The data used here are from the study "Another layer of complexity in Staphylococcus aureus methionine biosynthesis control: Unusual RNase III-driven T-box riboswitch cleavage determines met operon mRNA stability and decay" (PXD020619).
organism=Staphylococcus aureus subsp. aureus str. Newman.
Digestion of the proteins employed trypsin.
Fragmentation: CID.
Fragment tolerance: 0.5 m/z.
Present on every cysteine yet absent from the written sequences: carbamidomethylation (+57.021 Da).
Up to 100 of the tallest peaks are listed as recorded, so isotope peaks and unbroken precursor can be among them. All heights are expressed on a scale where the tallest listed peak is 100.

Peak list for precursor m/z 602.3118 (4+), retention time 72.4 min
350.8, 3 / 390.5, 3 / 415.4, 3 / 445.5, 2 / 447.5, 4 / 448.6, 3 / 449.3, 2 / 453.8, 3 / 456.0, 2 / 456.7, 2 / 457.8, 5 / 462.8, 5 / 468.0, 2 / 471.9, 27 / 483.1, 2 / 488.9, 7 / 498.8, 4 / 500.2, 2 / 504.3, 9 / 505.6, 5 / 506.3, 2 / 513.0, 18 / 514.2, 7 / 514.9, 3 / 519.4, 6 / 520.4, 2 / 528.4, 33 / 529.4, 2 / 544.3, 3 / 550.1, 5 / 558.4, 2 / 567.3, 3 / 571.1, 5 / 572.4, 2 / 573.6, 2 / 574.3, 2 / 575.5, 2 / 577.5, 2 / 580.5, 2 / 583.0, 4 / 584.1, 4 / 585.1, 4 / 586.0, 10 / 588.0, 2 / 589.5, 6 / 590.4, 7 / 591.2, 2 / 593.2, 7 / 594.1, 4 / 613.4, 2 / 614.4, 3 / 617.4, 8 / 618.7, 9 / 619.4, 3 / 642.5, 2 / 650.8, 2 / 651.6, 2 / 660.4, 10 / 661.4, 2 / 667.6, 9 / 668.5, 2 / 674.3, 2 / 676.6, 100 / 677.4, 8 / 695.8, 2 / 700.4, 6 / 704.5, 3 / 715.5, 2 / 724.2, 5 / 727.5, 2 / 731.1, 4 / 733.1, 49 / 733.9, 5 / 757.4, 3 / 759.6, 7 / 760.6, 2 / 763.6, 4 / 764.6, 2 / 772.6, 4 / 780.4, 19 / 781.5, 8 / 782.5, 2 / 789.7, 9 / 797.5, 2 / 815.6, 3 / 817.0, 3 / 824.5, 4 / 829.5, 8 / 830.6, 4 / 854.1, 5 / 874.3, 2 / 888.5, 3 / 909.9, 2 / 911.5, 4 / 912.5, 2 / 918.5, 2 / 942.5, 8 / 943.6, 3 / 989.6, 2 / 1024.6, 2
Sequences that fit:
- SKHFAEELLN(deam)GYKEVATNAGVK (0.95)
Molecular formula: C107H168N28O35 | Monoisotopic mass: 2405.2227 Da | Matched intensity: 51% | Protein match: Putative universal stress protein SAV1710 (SAV1710, Q99TF3) | Residues: 60-81 | Protein's organism: Staphylococcus aureus | Observed mass: 2405.218 Da | Order not shown by the fragments: S1-E6, G11-K13, T17-K22
Peak identities: 471.9 [b8^2]; 528.4 [b9^2]; 586.0 [b10^2]; 589.5 [y6]; 618.7 [y12^2]; 660.4 [y7]; 661.4 [y7 13C]; 676.6 [y13^2]; 700.4 [b6]; 733.1 [y14^2]; 759.6 [y8]; 760.6 [y8 13C]; 780.4 [y15-H2O^2]; 789.7 [y15^2]; 829.5 [b7]; 830.6 [b7 13C]; 888.5 [y9]; 942.5 [b8]; 943.6 [b8 13C]